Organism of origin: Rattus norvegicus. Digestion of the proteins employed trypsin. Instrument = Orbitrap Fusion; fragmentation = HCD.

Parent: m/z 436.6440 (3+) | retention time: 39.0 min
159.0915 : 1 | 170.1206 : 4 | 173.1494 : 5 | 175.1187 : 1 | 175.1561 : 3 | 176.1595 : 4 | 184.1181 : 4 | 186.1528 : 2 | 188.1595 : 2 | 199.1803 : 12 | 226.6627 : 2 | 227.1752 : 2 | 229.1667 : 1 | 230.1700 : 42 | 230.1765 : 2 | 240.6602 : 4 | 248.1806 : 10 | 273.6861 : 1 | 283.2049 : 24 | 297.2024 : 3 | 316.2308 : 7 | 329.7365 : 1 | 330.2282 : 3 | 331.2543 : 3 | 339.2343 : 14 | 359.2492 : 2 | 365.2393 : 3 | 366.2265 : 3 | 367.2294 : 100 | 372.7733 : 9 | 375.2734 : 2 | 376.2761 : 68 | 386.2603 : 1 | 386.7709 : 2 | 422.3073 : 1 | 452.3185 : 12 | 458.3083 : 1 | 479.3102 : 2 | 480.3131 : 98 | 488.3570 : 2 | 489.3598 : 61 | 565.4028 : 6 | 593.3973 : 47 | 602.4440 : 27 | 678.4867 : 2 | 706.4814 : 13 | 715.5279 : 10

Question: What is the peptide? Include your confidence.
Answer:
1. (+229.16)-HLILLIK(+229.16): 99%

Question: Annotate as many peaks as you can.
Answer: 184.1181 b1^2, 199.1803 internal-LI-CO, 227.1752 internal-LI, 230.1700 whole tag, 240.6602 b2^2, 297.2024 b3^2, 339.2343 a1, 359.2492 y1-NH3, 367.2294 b1, 376.2761 y1, 452.3185 a2, 480.3131 b2, 489.3598 y2, 565.4028 a3, 593.3973 b3, 602.4440 y3, 678.4867 a4, 706.4814 b4, 715.5279 y4